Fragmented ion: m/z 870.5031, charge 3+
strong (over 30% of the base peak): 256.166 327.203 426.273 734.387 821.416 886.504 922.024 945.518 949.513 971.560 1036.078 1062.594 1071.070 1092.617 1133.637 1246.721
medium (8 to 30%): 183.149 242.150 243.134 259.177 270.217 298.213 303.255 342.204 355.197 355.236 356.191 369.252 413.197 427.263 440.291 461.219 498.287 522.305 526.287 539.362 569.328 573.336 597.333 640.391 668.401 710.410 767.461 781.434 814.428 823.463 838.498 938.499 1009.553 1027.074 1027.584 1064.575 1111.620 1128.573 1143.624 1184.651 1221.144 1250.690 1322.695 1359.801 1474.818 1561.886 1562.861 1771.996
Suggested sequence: VAAK[Propionyl]LEVAPISDIIAIKSPDTFVR
Confidence in the match: 0.90
Modifications: propionylation on K4
From protein: Electron transfer flavoprotein subunit alpha, mitochondrial (ETFA, P13804)
Protein's organism: Homo sapiens
Marked peaks:
242.150,b3
243.134,LE internal
256.166,AK[Propionyl] internal
270.217,K[Propionyl]L-CO internal
298.213,K[Propionyl]L internal
327.203,AAK[Propionyl] internal
342.204,LEV internal
369.252,AK[Propionyl]L internal
426.273,b4
440.291,AAK[Propionyl]L internal
522.305,y4
526.287,PISDI internal
539.362,b5
668.401,b6
734.387,y6
767.461,b7
781.434,y14^2
821.416,y7
838.498,b8
886.504,y16^2
922.024,y17^2
949.513,y8
971.560,y18^2
1027.074,y19-H2O^2
1027.584,y19-H2O^2 iso1
1036.078,y19^2
1062.594,y9
1092.617,y20^2
1133.637,y10
1246.721,y11
1250.690,b12
1359.801,y12
1474.818,y13
1561.886,y14
1771.996,y16

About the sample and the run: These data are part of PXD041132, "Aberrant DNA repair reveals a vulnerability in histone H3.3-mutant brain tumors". The sample analysed here came from Homo sapiens. Conditions of this sample: strain: U2OS; material: cells (histone gel bands from total extract). The protease used was trypsin. Fragmentation by HCD; spectra measured on Q Exactive HF.